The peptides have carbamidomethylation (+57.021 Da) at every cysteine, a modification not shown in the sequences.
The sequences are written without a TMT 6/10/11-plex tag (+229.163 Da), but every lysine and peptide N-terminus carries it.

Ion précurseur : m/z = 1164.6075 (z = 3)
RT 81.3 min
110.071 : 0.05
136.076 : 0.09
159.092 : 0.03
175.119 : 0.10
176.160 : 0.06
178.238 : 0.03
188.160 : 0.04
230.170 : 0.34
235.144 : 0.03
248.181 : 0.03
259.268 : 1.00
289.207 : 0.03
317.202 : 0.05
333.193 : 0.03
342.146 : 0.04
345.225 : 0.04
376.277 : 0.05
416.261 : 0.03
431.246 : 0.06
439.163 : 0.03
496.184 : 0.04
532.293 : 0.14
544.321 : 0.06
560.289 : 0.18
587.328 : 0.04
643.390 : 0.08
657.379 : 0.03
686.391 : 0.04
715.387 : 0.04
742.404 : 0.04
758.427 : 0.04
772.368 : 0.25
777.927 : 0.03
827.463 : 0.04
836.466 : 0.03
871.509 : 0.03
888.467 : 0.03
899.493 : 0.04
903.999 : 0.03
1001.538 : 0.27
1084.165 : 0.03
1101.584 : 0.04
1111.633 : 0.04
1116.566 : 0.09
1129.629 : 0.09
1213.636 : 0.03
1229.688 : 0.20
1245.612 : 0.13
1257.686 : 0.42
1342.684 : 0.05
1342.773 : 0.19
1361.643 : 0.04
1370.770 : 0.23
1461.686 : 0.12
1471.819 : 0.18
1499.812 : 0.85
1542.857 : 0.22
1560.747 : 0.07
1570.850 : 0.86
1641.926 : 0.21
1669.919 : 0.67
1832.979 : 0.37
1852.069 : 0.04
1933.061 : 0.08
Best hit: SNEPDKQIEAVYVVTDEDTQEVQAGLR
Match probability: 0.99
Also possible: nothing close
Calculated mass: 3490.7833 Da | Matched intensity: 75% | Bonds covered: 21 of 26 | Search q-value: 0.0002 | From protein: Probable cytosol aminopeptidase (pepA, O32106) | Organism: Bacillus subtilis | Precursor neutral mass: 3490.801 Da | Stretches of unproven order: P4-D5, T15-D16, T19-E21, G25-L26
Peak identities:
110.071 : 0.05 = ?
136.076 : 0.09 = Y immonium
159.092 : 0.03 = ?
175.119 : 0.10 = y1
176.160 : 0.06 = ?
178.238 : 0.03 = ?
188.160 : 0.04 = ?
230.170 : 0.34 = intact tag
235.144 : 0.03 = ?
248.181 : 0.03 = ?
259.268 : 1.00 = ?
289.207 : 0.03 = a1
317.202 : 0.05 = b1
333.193 : 0.03 = ?
342.146 : 0.04 = ?
345.225 : 0.04 = y3
376.277 : 0.05 = ?
416.261 : 0.03 = y4
431.246 : 0.06 = b2
439.163 : 0.03 = ?
496.184 : 0.04 = ?
532.293 : 0.14 = a3
544.321 : 0.06 = y5
560.289 : 0.18 = b3
587.328 : 0.04 = ?
643.390 : 0.08 = y6
657.379 : 0.03 = ?
686.391 : 0.04 = ?
715.387 : 0.04 = ?
742.404 : 0.04 = ?
758.427 : 0.04 = ?
772.368 : 0.25 = b5
777.927 : 0.03 = ?
827.463 : 0.04 = ?
836.466 : 0.03 = ?
871.509 : 0.03 = ?
888.467 : 0.03 = ?
899.493 : 0.04 = ?
903.999 : 0.03 = ?
1001.538 : 0.27 = y9
1084.165 : 0.03 = ?
1101.584 : 0.04 = ?
1111.633 : 0.04 = ?
1116.566 : 0.09 = y10
1129.629 : 0.09 = b6
1213.636 : 0.03 = ?
1229.688 : 0.20 = a7
1245.612 : 0.13 = y11
1257.686 : 0.42 = b7
1342.684 : 0.05 = ?
1342.773 : 0.19 = a8
1361.643 : 0.04 = ?
1370.770 : 0.23 = b8
1461.686 : 0.12 = y13
1471.819 : 0.18 = a9
1499.812 : 0.85 = b9
1542.857 : 0.22 = a10
1560.747 : 0.07 = y14
1570.850 : 0.86 = b10
1641.926 : 0.21 = a11
1669.919 : 0.67 = b11
1832.979 : 0.37 = b12
1852.069 : 0.04 = ?
1933.061 : 0.08 = ?

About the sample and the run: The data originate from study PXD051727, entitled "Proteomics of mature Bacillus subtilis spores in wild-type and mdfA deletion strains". Biological source: Bacillus subtilis PY79. Experimental condition: strain: PY79; material: mature spores; extract: high pH reversed-phase peptide fraction; fraction: 2. Protein cleavage by trypsin. Run on Orbitrap Fusion.